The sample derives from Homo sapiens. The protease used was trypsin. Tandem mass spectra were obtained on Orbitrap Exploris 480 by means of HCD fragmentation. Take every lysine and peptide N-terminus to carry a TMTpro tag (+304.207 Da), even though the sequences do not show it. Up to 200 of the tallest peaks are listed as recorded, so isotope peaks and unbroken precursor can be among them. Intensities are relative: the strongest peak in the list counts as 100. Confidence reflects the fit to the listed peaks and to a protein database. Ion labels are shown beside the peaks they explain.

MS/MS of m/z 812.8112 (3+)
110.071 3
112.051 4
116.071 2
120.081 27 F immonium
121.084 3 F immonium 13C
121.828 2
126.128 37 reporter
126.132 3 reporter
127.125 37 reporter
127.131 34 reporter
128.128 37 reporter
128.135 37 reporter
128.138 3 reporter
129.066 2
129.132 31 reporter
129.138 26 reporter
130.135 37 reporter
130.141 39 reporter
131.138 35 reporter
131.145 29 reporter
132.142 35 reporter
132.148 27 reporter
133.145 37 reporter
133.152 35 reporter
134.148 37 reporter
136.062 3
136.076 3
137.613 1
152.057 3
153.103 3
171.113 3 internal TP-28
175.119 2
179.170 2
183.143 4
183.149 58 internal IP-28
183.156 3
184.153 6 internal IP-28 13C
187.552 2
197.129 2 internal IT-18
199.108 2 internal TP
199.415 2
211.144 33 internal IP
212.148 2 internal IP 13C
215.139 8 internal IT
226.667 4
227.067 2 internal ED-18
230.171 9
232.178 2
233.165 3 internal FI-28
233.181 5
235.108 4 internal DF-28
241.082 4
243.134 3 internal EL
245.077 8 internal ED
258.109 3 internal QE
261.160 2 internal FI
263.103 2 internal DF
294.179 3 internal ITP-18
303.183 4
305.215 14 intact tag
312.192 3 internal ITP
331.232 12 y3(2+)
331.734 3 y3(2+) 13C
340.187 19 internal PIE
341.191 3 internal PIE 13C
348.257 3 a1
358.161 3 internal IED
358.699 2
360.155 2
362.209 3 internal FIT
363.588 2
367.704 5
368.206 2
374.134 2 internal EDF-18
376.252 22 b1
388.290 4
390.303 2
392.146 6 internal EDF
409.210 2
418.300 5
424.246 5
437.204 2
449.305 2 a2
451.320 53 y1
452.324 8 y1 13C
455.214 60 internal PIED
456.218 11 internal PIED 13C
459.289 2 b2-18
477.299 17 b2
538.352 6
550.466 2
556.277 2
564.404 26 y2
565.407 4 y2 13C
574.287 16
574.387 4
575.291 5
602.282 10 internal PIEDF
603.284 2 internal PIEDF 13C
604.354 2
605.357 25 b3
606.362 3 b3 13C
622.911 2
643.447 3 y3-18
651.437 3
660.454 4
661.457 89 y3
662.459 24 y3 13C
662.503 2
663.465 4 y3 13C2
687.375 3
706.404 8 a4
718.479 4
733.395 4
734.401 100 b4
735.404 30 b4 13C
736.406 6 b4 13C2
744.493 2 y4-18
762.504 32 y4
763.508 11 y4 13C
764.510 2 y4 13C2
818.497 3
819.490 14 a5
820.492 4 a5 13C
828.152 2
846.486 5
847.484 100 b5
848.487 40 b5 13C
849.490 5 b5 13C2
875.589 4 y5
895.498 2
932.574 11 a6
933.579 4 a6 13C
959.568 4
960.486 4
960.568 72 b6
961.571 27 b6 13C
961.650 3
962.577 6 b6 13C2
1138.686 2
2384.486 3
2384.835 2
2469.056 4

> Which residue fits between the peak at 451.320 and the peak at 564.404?
The interval measures 113.084 and matches leucine or isoleucine (L/I), residue mass 113.084.

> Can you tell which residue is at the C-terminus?
K (lysine).

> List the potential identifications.
ATQELIPIEDFITPLK
How sure: confident, 99%

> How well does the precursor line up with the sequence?
Since the calculated m/z is 812.8130, the error works out to -2.3 ppm.

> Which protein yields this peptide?
Large ribosomal subunit protein mL40 (MRPL40, Q9NQ50), residues 78 to 93.

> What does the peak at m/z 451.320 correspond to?
The ion y1 accounts for m/z 451.320: the last residue (K), charge 1+.

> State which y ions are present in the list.
y1, y2, y3, y4 and y5.